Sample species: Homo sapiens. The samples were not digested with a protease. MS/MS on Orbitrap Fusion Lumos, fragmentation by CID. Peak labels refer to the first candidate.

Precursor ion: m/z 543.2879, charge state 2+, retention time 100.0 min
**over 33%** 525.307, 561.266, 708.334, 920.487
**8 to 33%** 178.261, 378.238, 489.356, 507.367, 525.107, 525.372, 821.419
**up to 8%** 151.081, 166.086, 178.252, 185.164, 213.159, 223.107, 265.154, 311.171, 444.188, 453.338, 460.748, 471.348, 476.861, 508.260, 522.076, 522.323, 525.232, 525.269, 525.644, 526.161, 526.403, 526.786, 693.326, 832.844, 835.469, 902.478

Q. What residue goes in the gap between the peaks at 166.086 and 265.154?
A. The gap comes to 99.068. The residue that fits is valine (V), residue mass 99.068.

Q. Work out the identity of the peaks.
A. y1 at 166.086; internal-LV-28 at 185.164; internal-LV at 213.159; a2 at 223.107; y2 at 265.154; internal-PNV at 311.171; y3 at 378.238; b4-18 at 444.188; y4 at 525.307; b5 at 561.266; b6 at 708.334; b7 at 821.419; y7 at 835.469; b8-18 at 902.478; b8 at 920.487

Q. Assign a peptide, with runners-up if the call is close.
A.
* SYPNVFLVF	0.99

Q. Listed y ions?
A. y1, y2, y3, y4 and y7.

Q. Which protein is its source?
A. DNA-directed RNA polymerase III subunit RPC2 (POLR3B, Q9NW08), residues 532 to 540.

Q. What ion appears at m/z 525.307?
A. Identity of m/z 525.307: y4 - the last 4 residues (FLVF), charge 1+.